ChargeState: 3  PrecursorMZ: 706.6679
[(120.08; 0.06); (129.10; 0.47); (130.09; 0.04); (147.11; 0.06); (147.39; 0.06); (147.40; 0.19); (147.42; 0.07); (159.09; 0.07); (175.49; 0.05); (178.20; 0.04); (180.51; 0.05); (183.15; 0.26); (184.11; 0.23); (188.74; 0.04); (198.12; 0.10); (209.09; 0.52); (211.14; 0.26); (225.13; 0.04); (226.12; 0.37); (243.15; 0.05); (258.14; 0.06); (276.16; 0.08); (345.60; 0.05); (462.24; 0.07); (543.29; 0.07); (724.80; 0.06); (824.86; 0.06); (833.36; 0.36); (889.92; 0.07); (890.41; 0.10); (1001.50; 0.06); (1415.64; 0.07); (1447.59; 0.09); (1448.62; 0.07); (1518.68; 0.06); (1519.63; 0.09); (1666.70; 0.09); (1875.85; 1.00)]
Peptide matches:
  NKPIFATC[Carbamidomethyl]GEHC[Carbamidomethyl]QLWEK (very strong, 99%)
PTMs: carbamidomethylation on C8 and carbamidomethylation on C12 | Calculated mass: 2116.9823 Da | Source protein: DDB1- and CUL4-associated factor 13 (LOC113497367, A0A7E5VWP5) | Residues whose order the peaks leave open: N1-K2, F5-A6, T7-C12, Q13-L14
Interpreted peaks: 120.08 -> immonium F; 129.10 -> y1-H2O; 130.09 -> y1-NH3; 147.11 -> y1; 159.09 -> immonium W; 183.15 -> internal PI-CO; 211.14 -> internal PI; 225.13 -> b2-H2O; 226.12 -> b2-NH3; 243.15 -> b2; 258.14 -> y2-H2O; 276.16 -> y2; 462.24 -> y3; 824.86 -> y13-NH3++; 833.36 -> y13++; 889.92 -> y14++; 1415.64 -> b12; 1447.59 -> y11; 1875.85 -> y15

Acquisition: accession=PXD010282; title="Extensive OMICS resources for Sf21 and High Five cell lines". Organisms in this study: Spodoptera frugiperda and Trichoplusia ni. Sample details: strain: High Five; material: cells; extract: tryptic peptides, high pH reversed-phase prefractionated; method: MaxQuant Andromeda peak list, HCD FTMS. The protease here was trypsin. Fragment m/z values are singly charged equivalents where a charge could be assigned, and as recorded otherwise.